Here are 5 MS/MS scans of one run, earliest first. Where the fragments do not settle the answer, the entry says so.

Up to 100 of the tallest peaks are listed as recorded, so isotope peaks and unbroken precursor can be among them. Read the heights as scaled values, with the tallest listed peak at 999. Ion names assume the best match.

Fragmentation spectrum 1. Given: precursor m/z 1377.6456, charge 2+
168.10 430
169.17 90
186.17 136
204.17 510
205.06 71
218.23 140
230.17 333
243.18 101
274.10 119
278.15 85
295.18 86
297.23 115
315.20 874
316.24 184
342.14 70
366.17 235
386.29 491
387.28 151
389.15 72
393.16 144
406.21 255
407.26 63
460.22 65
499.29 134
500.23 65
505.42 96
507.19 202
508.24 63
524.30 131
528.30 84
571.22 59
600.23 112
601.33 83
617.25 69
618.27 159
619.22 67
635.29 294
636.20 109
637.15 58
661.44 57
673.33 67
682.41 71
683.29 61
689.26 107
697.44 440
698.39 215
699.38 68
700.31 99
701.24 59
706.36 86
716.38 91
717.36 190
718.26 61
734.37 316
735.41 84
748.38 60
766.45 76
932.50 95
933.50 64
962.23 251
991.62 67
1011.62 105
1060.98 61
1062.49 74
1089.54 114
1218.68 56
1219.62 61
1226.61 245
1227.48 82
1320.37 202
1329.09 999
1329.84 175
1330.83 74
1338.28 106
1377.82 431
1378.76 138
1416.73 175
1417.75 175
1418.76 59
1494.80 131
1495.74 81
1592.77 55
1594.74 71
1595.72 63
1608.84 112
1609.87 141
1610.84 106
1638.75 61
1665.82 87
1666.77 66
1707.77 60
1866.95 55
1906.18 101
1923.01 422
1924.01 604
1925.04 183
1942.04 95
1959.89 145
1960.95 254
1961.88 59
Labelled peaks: 218.23 = y(2); 230.17 = b(2); 297.23 = y(3)-H2O; 315.20 = y(3); 386.29 = y(4); 387.28 = y(4) iso1; 393.16 = b(3); 499.29 = y(5); 507.19 = b(4); 508.24 = b(4) iso1; 617.25 = b(5)-H2O; 618.27 = b(5)-NH3; 619.22 = b(5)-NH3 iso1; 635.29 = b(5); 636.20 = b(5) iso1; 697.44 = y(7); 698.39 = y(7) iso1; 706.36 = a(6); 716.38 = b(6)-H2O; 717.36 = b(6)-NH3; 718.26 = b(6)-NH3 iso1; 734.37 = b(6); 735.41 = b(6) iso1; 766.45 = y(8)-H3PO4; 962.23 = y(18)-H3PO4++ or y(17)++; 991.62 = y(10)-H3PO4; 1060.98 = y(19)++; 1062.49 = y(11)-H3PO4; 1089.54 = y(10); 1218.68 = y(12)-H3PO4; 1329.09 = precursor-H3PO4++; 1494.80 = y(14)-H3PO4; 1495.74 = y(14)-H3PO4 iso1; 1592.77 = y(14); 1594.74 = b(13); 1595.72 = b(13) iso1; 1609.87 = y(15)-H3PO4; 1610.84 = y(15)-H3PO4 iso1; 1665.82 = b(14); 1666.77 = b(14) iso1; 1707.77 = y(15); 1923.01 = y(18)-H3PO4; 1924.01 = y(17); 1925.04 = y(17) iso1; 1959.89 = b(17)-H3PO4
Top candidate: TQYNQVPSEDFERAPQS(ph)PTLAPAK
ID confidence: confident
Molecular formula: C117H181N32O43P; Calculated monoisotopic mass: 2753.2698 Da; Precursor mass error: +2.5 ppm; Backbone bonds with an ion: 15 of 23; From protein: Coxsackievirus and adenovirus receptor homolog (Cxadr, P97792); Residues: 316-339

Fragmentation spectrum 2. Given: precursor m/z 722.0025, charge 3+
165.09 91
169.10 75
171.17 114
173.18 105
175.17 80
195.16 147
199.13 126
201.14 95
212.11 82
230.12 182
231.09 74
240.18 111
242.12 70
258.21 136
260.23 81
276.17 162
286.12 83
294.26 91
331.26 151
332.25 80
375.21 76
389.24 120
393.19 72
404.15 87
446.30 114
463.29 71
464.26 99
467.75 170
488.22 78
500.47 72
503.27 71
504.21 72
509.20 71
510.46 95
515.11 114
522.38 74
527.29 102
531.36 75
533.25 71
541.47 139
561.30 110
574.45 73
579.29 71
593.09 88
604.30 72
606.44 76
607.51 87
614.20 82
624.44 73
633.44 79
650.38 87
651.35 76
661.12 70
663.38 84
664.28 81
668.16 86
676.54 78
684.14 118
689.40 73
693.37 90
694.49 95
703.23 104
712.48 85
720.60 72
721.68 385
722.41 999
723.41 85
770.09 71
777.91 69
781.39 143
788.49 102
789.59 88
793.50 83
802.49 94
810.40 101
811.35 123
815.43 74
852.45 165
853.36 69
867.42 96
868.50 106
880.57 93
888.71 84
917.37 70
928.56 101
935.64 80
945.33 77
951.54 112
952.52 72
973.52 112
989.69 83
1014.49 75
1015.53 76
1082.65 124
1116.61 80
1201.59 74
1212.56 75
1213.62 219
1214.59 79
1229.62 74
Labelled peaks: 276.17 = y(2); 389.24 = y(3); 404.15 = b(3); 561.30 = y(5); 684.14 = y(12)++; 781.39 = y(7); 852.45 = y(8); 853.36 = y(8) iso1; 880.57 = y(15)++; 935.64 = b(16)-H2O++ or y(16)-H2O++; 951.54 = y(9); 952.52 = y(9) iso1; 1082.65 = y(10); 1229.62 = y(11)
Top candidate: M(ox)QQYTEHFMVAGYTAIEK as its M+1 isotope
ID confidence: leaning
Alternatives: MQQYTEHFM(ox)VAGYTAIEK as its M+1 isotope, doubtful
From protein: Ephrin type-A receptor 2 (Epha2, Q03145); Residues: 919-936

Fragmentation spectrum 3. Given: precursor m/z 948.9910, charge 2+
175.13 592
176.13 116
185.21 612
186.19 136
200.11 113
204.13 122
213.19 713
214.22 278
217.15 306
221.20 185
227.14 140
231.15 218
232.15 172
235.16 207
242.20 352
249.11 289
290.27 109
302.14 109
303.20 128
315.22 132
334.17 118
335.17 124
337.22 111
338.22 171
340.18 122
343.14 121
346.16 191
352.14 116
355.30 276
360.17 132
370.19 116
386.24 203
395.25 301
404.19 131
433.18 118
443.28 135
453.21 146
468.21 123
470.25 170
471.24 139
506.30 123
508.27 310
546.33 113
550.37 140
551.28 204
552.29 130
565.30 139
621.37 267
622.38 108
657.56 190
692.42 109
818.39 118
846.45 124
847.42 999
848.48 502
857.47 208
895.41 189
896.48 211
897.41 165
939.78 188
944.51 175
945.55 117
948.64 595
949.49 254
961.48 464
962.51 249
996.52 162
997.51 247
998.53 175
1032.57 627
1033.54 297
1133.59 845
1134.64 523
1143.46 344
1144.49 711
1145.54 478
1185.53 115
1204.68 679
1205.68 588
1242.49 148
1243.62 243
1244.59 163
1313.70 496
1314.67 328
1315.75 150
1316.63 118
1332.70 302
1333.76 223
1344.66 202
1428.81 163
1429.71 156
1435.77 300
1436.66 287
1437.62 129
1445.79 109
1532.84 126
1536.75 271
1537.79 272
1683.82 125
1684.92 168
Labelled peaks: 175.13 = y(1); 185.21 = a(2); 213.19 = b(2); 338.22 = y(2); 360.17 = b(3); 395.25 = y(3); 443.28 = b(4)-H2O; 508.27 = y(4); 546.33 = b(5)-H2O; 621.37 = y(5); 622.38 = y(5) iso1; 692.42 = b(6); 846.45 = b(8)-H2O; 847.42 = y(7); 848.48 = y(7) iso1; 939.78 = precursor-H2O++; 944.51 = y(8)-NH3; 945.55 = y(8)-NH3 iso1; 961.48 = y(8); 962.51 = y(8) iso1; 1032.57 = y(9); 1033.54 = y(9) iso1; 1133.59 = y(10); 1134.64 = y(10) iso1; 1204.68 = y(11); 1205.68 = y(11) iso1; 1332.70 = y(12); 1333.76 = y(12) iso1; 1435.77 = y(13); 1436.66 = y(13) iso1; 1536.75 = y(14); 1537.79 = y(14) iso1; 1683.82 = y(15)
Top candidate: VIFTCQATANPEILGYR as its M+1 isotope
ID confidence: confident
Molecular formula: C85H134N22O25S; Calculated monoisotopic mass: 1894.9611 Da; Backbone bonds with an ion: 14 of 16; From protein: Kin of IRRE-like protein 1 (Kirrel1, Q80W68); Residues: 272-288

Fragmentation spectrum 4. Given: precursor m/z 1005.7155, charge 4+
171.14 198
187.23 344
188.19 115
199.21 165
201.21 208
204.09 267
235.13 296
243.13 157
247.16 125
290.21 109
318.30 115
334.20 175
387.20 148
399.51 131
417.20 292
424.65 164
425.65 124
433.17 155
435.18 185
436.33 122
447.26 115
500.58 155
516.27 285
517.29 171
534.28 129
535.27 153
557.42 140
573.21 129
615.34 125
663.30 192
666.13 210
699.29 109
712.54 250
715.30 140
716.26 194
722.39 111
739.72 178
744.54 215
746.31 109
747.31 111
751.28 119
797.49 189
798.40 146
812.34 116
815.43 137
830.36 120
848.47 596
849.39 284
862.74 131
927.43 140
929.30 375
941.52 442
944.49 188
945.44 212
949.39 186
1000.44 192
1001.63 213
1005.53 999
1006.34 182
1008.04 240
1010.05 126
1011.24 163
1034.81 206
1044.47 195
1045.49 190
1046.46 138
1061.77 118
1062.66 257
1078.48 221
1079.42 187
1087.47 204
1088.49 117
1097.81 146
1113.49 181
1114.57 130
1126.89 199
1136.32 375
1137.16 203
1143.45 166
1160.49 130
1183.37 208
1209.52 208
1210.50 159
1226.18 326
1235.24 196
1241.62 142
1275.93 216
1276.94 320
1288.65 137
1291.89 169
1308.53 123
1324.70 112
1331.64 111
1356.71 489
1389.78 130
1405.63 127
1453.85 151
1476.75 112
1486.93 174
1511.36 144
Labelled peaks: 387.20 = y(3)-NH3; 424.65 = y(7)++; 535.27 = y(4); 557.42 = b(9)++; 751.28 = y(6); 830.36 = y(7)-H2O; 848.47 = y(7); 849.39 = y(7) iso1; 949.39 = y(8); 1000.44 = b(8); 1078.48 = y(9); 1079.42 = y(9) iso1; 1113.49 = b(9); 1114.57 = b(9) iso1; 1136.32 = b(19)++; 1209.52 = y(10); 1210.50 = y(10) iso1; 1235.24 = b(21)++; 1241.62 = b(10); 1291.89 = b(22)++ or b(33)+++; 1308.53 = y(11); 1324.70 = b(11)-H2O; 1389.78 = y(24)++; 1405.63 = b(24)++; 1453.85 = y(25)++
Top candidate: DQQRLTEELQTVENGYHDNPTLEVMETPSEMQEK as its M+1 isotope
ID confidence: leaning
Alternatives: DQQRLTEELQTVEN(deam)GYHDNPTLEVMETPSEMQEK, doubtful
From protein: Podocalyxin (Podxl, Q9R0M4); Residues: 437-470

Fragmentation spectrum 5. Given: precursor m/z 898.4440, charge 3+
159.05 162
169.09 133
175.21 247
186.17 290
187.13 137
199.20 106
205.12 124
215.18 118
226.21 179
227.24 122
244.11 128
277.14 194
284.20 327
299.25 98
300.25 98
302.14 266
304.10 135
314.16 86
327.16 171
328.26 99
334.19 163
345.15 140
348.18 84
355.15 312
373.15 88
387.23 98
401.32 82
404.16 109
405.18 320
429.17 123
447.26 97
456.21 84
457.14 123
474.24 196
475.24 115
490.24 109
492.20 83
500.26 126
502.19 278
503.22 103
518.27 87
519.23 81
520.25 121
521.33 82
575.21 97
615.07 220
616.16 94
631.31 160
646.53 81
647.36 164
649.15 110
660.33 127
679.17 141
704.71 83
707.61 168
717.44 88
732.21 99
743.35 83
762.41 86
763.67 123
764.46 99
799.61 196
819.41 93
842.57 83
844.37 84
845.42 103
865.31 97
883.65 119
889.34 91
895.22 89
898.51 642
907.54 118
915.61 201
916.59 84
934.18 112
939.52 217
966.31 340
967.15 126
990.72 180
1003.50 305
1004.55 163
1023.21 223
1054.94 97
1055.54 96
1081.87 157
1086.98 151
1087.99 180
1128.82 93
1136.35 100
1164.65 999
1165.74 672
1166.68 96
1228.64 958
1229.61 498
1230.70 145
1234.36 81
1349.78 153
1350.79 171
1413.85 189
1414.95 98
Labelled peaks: 169.09 = b(2)-H2O; 175.21 = y(1); 284.20 = b(3)-H2O; 302.14 = b(3); 355.15 = b(4)-H2O; 373.15 = b(4); 502.19 = b(5)-H2O or y(8)++; 520.25 = b(5); 615.07 = y(10)++; 631.31 = b(6)-H2O or b(12)-H2O++; 649.15 = b(6); 660.33 = y(5); 707.61 = y(12)++; 762.41 = b(7); 799.61 = y(14)++; 845.42 = b(16)++ or b(8)-H2O; 915.61 = y(16)++; 966.31 = b(9) or y(17)++; 1003.50 = y(8); 1004.55 = y(8) iso1; 1086.98 = y(19)++; 1228.64 = y(10); 1229.61 = y(10) iso1; 1413.85 = y(12); 1414.95 = y(12) iso1
Top candidate: EGDAFELTCEAIGKPQPVM(ox)VTWVR as its M+1 isotope
ID confidence: confident
Molecular formula: C119H186N30O37S2; Calculated monoisotopic mass: 2691.3037 Da; Backbone bonds with an ion: 12 of 23; From protein: Cell adhesion molecule 1 (Cadm1, Q8R5M8); Residues: 262-285

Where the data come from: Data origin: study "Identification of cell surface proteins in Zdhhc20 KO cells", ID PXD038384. Material from Mus musculus was analysed. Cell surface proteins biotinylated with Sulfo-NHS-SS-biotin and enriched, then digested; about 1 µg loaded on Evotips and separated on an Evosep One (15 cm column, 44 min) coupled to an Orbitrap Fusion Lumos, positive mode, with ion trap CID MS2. The sample: material: pancreatic cancer cells; genotype: wild type (parental); extract: cell surface biotinylation enrichment. Digestion of the proteins employed trypsin. Instrument: Orbitrap Fusion Lumos, HCD. Fragment tolerance: 0.5 m/z.